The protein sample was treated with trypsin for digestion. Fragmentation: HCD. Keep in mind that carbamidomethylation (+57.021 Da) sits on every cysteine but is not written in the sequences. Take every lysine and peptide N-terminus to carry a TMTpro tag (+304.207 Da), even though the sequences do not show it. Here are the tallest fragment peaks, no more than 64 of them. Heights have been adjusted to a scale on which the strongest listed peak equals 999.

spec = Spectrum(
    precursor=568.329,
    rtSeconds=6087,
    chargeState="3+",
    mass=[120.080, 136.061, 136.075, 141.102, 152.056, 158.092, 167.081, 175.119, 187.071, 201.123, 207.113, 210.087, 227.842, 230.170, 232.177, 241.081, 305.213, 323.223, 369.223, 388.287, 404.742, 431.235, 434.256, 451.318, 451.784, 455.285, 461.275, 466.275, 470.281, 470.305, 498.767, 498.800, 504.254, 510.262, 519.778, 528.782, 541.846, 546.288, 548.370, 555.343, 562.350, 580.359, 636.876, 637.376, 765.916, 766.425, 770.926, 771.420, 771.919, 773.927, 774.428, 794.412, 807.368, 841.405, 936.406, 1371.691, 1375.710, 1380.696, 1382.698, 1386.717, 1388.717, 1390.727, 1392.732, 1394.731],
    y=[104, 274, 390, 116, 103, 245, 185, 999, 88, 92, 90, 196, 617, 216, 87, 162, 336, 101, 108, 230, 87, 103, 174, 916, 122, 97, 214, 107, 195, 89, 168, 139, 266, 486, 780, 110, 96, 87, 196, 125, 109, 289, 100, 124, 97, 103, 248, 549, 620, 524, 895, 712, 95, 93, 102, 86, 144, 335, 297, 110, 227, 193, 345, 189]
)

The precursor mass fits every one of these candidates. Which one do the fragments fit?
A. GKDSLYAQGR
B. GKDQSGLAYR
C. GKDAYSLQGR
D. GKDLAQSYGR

A
In terms of matched b and y ions, the counts are 7 for A, 3 for B, 3 for C and 3 for D.

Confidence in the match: 98%
Annotation:
* 175.119 = y1
* 794.412 = y7
* 136.075 = Y immonium
* 305.213 = tag ion
* 158.092 = y1-NH3
* 498.800 = b4^2
* 555.343 = b5^2
* 637.376 = b6^2+i
* 431.235 = y4
* 636.876 = b6^2
* 455.285 = b3^2